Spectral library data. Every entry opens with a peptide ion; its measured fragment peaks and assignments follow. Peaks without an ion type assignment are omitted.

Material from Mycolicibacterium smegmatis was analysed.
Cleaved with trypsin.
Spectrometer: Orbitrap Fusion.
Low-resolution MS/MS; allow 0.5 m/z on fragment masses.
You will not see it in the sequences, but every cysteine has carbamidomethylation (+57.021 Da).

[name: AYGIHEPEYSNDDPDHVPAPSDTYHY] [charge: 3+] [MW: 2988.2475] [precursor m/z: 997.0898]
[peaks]
136.0	23 "Imm-Y"
292.1	36 "b3"
319.2	57 "y2"
449.2	26 "b8++"
482.3	20 "y3"
542.3	33 "b5"
583.4	24 "y4"
643.3	21 "a6"
671.5	73 "b6"
672.4	31 "b6 iso1"
882.3	28 "y7"
921.1	37 "b16++"
922.2	38 "y16++"
956.6	27 "y17-H2O++"
1032.6	21 "y9-H2O or a9"
1050.4	100 "y9"
1051.5	59 "y9 iso1"
1054.9	31 "b19++"
END
Confidence: 0.99

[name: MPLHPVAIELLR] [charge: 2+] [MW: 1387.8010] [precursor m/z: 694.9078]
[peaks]
158.1	5 "y1-NH3"
175.1	20 "y1"
201.1	8 "a2"
229.2	7 "b2"
270.2	8 "y2-H2O"
324.2	11 "b3-H2O"
342.2	11 "b3"
451.3	13 "a4"
479.2	14 "b4"
515.3	13 "y9-H2O++"
524.4	10 "y9++"
629.5	7 "y11++"
714.3	11 "y6"
813.7	6 "y7"
910.6	100 "y8"
911.6	29 "y8 iso1"
1047.7	11 "y9"
1160.8	5 "y10"
END
Confidence: 0.99

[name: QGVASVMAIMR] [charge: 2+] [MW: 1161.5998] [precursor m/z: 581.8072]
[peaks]
157.1	7 "y1-H2O"
158.1	15 "a2 or y1-NH3"
168.1	45 "b2-H2O"
175.1	45 "y1"
186.2	31 "b2"
267.2	23 "b3-H2O"
268.2	39 "b3-NH3"
285.2	36 "b3"
289.2	17 "y2-NH3"
306.2	12 "y2"
338.2	15 "b4-H2O"
339.2	17 "b4-NH3"
419.3	14 "y3"
426.3	8 "b5-NH3"
490.3	29 "y4"
572.8	56 "precursor-H2O++"
621.4	69 "y5"
720.5	43 "y6"
721.5	10 "y6 iso1"
807.5	80 "y7"
808.5	21 "y7 iso1"
878.5	100 "y8"
879.5	24 "y8 iso1"
977.6	28 "y9"
978.6	8 "y9 iso1"
1034.6	18 "y10"
END
Confidence: 0.99

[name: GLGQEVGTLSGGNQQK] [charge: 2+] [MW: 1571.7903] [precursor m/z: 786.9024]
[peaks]
129.1	38 "y1-H2O"
143.1	40 "a2"
171.1	38 "b2"
258.1	22 "y2-NH3"
385.3	14 "y3-H2O"
485.2	16 "b5"
584.4	16 "b6"
614.3	12 "y6-NH3"
631.3	32 "y6"
718.4	67 "y7"
719.3	14 "y7 iso1"
831.5	45 "y8"
832.4	18 "y8 iso1"
932.5	23 "y9"
972.6	16 "y10-NH3"
989.6	100 "y10"
990.5	31 "y10 iso1"
1088.7	45 "y11"
1089.6	16 "y11 iso1"
1217.6	20 "y12"
END
Confidence: 0.99

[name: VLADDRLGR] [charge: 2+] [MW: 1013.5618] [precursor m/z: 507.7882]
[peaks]
157.1	9 "y1-H2O"
175.2	18 "y1"
185.2	61 "a2"
213.2	23 "b2"
232.3	6 "y2"
251.3	57 "y4++"
308.8	100 "y5++"
345.3	11 "y3"
366.3	7 "y6++"
399.3	4 "b4"
401.9	18 "y7++"
458.4	32 "y8++"
498.9	8 "precursor-H2O++"
599.4	12 "y5-NH3"
714.4	13 "y6-NH3"
731.5	5 "y6"
785.4	46 "y7-NH3"
786.4	11 "y7-NH3 iso1"
802.4	7 "y7"
840.6	6 "b8"
898.5	15 "y8-NH3"
899.5	6 "y8-NH3 iso1"
END
Confidence: 0.99